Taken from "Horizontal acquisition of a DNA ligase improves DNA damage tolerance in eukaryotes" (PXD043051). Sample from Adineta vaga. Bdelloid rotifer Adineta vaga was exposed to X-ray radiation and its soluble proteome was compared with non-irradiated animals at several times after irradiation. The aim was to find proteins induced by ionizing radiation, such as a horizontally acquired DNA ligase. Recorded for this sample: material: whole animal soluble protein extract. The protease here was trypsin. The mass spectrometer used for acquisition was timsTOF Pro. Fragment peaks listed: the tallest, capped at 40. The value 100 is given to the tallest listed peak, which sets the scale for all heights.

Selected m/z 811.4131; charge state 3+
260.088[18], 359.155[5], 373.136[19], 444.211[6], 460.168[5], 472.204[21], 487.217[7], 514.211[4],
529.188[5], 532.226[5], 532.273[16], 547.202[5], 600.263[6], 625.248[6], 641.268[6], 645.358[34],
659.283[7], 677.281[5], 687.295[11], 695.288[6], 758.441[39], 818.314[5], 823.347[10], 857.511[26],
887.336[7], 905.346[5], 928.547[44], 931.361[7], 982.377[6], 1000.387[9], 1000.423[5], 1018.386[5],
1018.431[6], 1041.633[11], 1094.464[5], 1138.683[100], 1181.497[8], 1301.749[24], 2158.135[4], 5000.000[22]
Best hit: (+42.01)-ASGDVQSDESLYPIAVLIDELR
P(correct): 0.99
Neutral mass: 2431.217 Da
Matched peaks: [(260.09, "internal-SGD"), (359.16, "internal-SGDV"), (373.14, "b4"), (444.21, "a5"), (460.17, "internal-QSDE"), (472.20, "b5"), (532.27, "y4"), (600.26, "b6"), (645.36, "y5"), (687.30, "b7"), (758.44, "y6"), (857.51, "y7"), (928.55, "y8"), (931.36, "b9"), (1000.39, "b10-H2O"), (1041.63, "y9"), (1138.68, "y10"), (1301.75, "y11")]